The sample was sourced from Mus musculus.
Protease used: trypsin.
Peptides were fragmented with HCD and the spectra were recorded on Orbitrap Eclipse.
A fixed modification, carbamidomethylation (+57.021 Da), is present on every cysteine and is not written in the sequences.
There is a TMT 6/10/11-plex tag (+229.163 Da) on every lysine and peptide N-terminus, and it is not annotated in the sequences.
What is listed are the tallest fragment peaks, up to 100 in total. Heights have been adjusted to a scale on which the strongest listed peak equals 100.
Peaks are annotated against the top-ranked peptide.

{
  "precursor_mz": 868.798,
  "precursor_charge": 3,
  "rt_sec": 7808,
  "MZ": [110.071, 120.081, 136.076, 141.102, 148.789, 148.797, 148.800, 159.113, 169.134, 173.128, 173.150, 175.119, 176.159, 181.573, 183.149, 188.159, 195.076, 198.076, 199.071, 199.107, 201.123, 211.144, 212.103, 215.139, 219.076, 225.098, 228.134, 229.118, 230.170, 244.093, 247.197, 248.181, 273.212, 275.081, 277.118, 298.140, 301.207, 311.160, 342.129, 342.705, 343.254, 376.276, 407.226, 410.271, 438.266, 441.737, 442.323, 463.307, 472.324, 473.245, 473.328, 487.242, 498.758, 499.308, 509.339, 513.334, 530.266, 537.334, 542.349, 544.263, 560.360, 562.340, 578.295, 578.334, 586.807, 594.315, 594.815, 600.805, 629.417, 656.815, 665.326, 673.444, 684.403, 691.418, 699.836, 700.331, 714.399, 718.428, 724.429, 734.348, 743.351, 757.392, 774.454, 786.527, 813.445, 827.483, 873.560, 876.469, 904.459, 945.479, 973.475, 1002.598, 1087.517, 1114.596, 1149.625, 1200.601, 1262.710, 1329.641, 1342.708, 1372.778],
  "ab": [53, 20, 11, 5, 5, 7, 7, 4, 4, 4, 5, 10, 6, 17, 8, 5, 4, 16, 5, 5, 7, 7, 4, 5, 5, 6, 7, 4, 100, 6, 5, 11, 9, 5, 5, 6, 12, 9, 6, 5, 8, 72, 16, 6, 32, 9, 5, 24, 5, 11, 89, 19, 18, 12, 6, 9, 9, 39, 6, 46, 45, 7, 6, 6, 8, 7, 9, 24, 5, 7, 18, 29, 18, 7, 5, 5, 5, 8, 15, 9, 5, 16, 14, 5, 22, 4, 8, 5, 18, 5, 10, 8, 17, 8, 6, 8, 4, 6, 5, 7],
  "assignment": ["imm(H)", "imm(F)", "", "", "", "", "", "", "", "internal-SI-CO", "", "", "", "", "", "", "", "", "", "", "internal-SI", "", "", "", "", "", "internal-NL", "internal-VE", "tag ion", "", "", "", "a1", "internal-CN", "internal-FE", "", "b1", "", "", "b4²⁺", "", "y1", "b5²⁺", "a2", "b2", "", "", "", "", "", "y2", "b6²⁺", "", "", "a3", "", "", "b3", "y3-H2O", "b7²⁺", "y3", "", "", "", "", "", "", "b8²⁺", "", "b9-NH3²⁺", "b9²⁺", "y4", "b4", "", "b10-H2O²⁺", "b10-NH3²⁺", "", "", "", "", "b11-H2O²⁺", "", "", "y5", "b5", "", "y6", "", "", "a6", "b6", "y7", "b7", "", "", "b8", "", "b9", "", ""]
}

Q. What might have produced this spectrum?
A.
* AHVFECNLESSVESIISPK | near certain, 99%

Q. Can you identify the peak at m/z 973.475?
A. The peak at m/z 973.475 is the ion b6, which here means the first 6 residues (AHVFEC), charge 1+.